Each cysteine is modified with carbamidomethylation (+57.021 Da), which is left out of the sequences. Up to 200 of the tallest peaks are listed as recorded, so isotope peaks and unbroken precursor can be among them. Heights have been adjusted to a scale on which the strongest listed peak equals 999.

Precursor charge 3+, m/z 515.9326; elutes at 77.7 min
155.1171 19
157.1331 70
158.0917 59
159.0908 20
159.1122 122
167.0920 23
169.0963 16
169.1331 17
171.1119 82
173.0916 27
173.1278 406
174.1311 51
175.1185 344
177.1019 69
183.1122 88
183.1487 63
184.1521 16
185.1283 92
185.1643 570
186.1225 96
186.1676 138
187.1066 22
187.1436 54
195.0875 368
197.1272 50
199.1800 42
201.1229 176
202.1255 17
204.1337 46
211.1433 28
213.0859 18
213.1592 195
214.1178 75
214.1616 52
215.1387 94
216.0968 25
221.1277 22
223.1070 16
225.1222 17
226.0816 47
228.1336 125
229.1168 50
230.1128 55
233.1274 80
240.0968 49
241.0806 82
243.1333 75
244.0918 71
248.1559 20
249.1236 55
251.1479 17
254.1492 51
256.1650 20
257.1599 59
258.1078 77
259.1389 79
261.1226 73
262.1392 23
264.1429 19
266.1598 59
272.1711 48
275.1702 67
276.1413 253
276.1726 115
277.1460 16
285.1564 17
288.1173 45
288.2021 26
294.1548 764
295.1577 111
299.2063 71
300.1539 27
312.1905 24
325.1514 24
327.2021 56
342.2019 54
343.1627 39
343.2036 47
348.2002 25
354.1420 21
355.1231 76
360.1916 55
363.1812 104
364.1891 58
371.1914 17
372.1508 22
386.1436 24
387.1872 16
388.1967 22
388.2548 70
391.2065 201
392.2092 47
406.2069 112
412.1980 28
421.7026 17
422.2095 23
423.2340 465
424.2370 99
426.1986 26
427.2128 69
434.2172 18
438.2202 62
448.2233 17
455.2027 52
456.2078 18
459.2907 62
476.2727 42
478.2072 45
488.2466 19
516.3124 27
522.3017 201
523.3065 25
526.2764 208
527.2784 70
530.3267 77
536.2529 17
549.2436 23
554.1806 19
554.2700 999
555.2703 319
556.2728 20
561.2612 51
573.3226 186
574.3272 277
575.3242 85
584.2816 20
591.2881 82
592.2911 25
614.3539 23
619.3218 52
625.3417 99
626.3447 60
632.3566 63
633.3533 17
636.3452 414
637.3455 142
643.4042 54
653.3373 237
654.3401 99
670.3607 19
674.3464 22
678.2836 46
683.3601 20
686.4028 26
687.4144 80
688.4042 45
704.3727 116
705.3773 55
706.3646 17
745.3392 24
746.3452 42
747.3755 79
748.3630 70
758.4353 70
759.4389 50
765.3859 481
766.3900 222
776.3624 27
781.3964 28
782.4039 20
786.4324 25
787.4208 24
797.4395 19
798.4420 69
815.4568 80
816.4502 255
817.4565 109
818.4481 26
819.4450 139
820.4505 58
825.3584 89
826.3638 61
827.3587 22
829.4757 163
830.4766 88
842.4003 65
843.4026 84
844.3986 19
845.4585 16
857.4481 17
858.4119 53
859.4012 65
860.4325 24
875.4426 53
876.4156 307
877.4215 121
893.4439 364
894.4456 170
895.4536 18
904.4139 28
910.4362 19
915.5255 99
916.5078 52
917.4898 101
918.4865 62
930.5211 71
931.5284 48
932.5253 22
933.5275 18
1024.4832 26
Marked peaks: 175.1185 is y1 +R | 423.2340 is y3 +FT | 522.3017 is y4 +V | 636.3452 is y5 +N | 765.3859 is y6 +E | 893.4439 is y7 +Q | 195.0875 is b2 +HG | 294.1548 is b3 +V | 391.2065 is b4 +P | 554.2700 is b5 +Y | 653.3373 is b6 +V | 781.3964 is b7 +Q | 910.4362 is b8 +E | 1024.4832 is b9 +N | 158.0917 is y1-NH3 | 259.1389 is y2-NH3 | 406.2069 is y3-NH3 | 619.3218 is y5-NH3 | 747.3755 is y6-H2O | 748.3630 is y6-NH3 | 876.4156 is y7-NH3 | 438.2202 is y7-H2O++ | 488.2466 is y8-NH3++ | 276.1413 is b3-H2O | 167.0920 is a2 | 266.1598 is a3 | 526.2764 is a5 | 625.3417 is a6 | 169.1331 is int VP-CO | 186.1225 is int NV-CO | 197.1272 is int VP | 214.1178 is int NV | 216.0968 is int EN-CO | 221.1277 is int FT-CO | 226.0816 is int EN-H2O | 228.1336 is int VQ | 230.1128 is int QE-CO | 233.1274 is int PY-CO | 240.0968 is int QE-H2O | 244.0918 is int EN | 249.1236 is int FT | 254.1492 is int GVP | 258.1078 is int QE | 261.1226 is int PY | 325.1514 is int ENV-H2O | 343.1627 is int ENV | 354.1420 is int QEN-H2O | 360.1916 is int VPY | 372.1508 is int QEN | 277.1460 is b3-H2O iso1 | 295.1577 is b3 iso1 | 392.2092 is b4 iso1 | 424.2370 is y3 iso1 | 523.3065 is y4 iso1 | 527.2784 is a5 iso1 | 555.2703 is b5 iso1 | 556.2728 is b5 iso2 | 626.3447 is a6 iso1 | 637.3455 is y5 iso1 | 654.3401 is b6 iso1 | 766.3900 is y6 iso1 | 782.4039 is b7 iso1 | 877.4215 is y7-NH3 iso1 | 894.4456 is y7 iso1 | 895.4536 is y7 iso2
First choice: HGVPYVQENVFTR
Chance of being right: 0.99
Calculated mass: 1544.7736 Da
Error: +1.5 ppm
Intensity explained: 52%
Bond coverage: 10 of 12
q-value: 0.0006
Residues the ladder does not order: H1-G2, F11-T12

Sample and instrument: enzyme=trypsin. Tandem mass spectra were obtained on Q Exactive by means of HCD fragmentation.